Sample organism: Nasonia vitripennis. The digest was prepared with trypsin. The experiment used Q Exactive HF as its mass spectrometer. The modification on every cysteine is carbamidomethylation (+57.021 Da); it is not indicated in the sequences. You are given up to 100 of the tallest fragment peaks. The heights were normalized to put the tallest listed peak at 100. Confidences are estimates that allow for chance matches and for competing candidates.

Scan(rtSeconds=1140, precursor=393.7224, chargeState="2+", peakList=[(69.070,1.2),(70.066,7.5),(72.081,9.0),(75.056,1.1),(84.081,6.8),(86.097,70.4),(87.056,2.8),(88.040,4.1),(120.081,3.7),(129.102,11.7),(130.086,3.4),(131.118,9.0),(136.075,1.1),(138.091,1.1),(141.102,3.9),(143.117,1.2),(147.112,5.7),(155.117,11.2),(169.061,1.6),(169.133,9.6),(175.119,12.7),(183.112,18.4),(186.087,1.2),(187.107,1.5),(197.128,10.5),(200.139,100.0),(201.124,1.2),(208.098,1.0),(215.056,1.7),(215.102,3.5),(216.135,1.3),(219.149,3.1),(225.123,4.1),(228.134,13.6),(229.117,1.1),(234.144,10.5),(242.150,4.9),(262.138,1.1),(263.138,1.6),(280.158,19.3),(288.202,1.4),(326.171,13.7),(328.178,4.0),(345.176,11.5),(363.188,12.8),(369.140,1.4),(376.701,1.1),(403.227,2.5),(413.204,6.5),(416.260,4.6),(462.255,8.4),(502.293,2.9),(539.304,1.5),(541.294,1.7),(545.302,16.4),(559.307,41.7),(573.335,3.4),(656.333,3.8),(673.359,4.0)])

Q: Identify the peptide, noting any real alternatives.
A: NLPVESK
ID confidence: 0.99

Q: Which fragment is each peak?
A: 70.066 (imm(P)) | 72.081 (imm(V)) | 84.081 (imm(K-NH3)) | 86.097 (imm(L/I)) | 87.056 (a1) | 129.102 (y1-H2O) | 130.086 (y1-NH3) | 147.112 (y1) | 169.133 (internal-PV-CO) | 197.128 (internal-PV) | 200.139 (a2) | 201.124 (internal-VE-CO) | 216.135 (y2-H2O) | 228.134 (b2) | 229.117 (internal-VE) | 234.144 (y2) | 280.158 (y5++) | 326.171 (internal-PVE) | 345.176 (y3-H2O) | 363.188 (y3) | 413.204 (internal-PVES) | 462.255 (y4) | 541.294 (y5-H2O) | 559.307 (y5)

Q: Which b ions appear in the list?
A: b2.

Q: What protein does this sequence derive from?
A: TOG domain-containing protein (100114314, A0A7M7G908), residues 32 to 38.